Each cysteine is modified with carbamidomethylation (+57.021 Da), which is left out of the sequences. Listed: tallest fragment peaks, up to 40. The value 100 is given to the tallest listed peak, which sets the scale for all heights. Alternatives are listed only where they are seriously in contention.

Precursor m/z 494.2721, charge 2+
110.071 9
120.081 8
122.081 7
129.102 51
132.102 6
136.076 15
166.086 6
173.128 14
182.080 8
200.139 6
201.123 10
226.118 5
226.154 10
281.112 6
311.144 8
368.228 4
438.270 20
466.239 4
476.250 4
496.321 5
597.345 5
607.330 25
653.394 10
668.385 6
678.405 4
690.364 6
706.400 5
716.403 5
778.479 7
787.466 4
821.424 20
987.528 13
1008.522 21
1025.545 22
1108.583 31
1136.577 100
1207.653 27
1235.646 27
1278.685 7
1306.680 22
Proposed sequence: KPAAPGRQY (prob. 90%)
Mods: none
Elemental formula: C44H70N14O12
Calculated mass: 986.5298 Da
Mass error: -0.1 ppm
Intensity explained: 10%
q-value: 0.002
Residues the ladder does not order: K1-P2, P5-G6
Annotated peaks: {"y1": 182.080, "y3": 466.239, "b2": 226.154, "b4": 368.228, "b7": 678.405, "parent": 987.528, "imm. Y": 136.076}

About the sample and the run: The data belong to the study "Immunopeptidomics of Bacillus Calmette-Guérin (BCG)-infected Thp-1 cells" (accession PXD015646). Sample conditions: organism: Homo sapiens infected with Mycobacterium bovis BCG; strain: THP-1; material: macrophage-like cells (PMA-differentiated); treatment: infection with BCG-GFP; extract: HLA class I-bound peptides (W6/32 immunoprecipitation); fraction: pooled odd HPLC fractions. The peptides were analyzed without enzymatic digestion. Spectra from Orbitrap Fusion Lumos.